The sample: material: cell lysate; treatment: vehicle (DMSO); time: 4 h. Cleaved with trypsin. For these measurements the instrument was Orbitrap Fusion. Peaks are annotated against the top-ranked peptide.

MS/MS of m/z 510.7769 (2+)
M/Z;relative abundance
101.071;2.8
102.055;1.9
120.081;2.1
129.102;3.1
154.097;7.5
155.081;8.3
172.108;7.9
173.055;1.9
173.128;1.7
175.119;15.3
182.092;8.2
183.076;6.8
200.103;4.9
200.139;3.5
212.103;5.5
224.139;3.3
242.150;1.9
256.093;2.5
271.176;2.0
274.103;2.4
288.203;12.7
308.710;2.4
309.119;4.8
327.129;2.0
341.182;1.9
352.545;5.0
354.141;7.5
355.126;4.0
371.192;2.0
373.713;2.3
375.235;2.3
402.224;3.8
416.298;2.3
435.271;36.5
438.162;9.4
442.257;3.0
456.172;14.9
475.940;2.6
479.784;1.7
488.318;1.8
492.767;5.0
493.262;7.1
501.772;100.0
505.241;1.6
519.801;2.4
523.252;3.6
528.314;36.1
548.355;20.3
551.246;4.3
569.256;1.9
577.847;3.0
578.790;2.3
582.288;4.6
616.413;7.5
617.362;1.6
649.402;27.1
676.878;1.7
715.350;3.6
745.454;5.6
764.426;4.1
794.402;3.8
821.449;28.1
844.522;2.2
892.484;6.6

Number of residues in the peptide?
Number of residues: 9.

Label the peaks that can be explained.
175.119 [y1], 288.203 [y2], 435.271 [y3], 548.355 [y4], 649.402 [y5], 764.426 [y6], 821.449 [y7], 892.484 [y8], 200.103 [b2], 271.176 [y2-NH3], 373.713 [y6-H2O²⁺], 402.224 [y7-H2O²⁺], 182.092 [b2-H2O], 183.076 [b2-NH3], 354.141 [b4-H2O], 355.126 [b4-NH3], 456.172 [b5-NH3], 569.256 [b6-NH3], 101.071 [a1], 172.108 [a2], 501.772 [parent-H2O²⁺], 173.055 [GD internal], 256.093 [GDT-H2O internal], 274.103 [GDT internal], 120.081 [imm(F)]

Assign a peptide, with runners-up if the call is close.
1) QAGDTLFLR: 0.99

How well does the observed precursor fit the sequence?
The theoretical m/z is 510.7773, which gives an error of -0.7 ppm.

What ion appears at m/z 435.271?
Ion: y3. m/z: 435.271. Corresponds to the last 3 residues (FLR), charge 1+.